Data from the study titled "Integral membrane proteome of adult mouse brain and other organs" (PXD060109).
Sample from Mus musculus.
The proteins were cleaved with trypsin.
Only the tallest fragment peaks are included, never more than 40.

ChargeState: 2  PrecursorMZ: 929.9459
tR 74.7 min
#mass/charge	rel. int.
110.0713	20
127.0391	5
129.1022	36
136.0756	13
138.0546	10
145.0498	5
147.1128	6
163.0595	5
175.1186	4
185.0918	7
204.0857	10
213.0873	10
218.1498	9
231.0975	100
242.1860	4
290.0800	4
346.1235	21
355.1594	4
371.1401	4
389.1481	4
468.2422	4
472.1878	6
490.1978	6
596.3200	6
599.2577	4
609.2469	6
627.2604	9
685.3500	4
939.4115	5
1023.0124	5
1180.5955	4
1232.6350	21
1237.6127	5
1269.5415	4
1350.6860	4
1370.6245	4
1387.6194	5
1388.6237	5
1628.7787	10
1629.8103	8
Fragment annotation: 110.07 = immonium H; 129.10 = y1-H2O; 147.11 = y1; 218.15 = y2; 290.08 = b2; 371.14 = b3-H2O; 389.15 = b3; 472.19 = b4-H2O; 490.20 = b4; 599.26 = a5; 609.25 = b5-H2O; 627.26 = b5; 685.35 = y13²⁺; 1232.64 = y12; 1269.54 = b11
Call: (fo)-C(cam)TVTHPESDTLTGTIAK
Conf.: 0.25
Next best: C(cam)T(fo)VTHPESDTLTGTIAK [0.15]; something unlisted [0.60]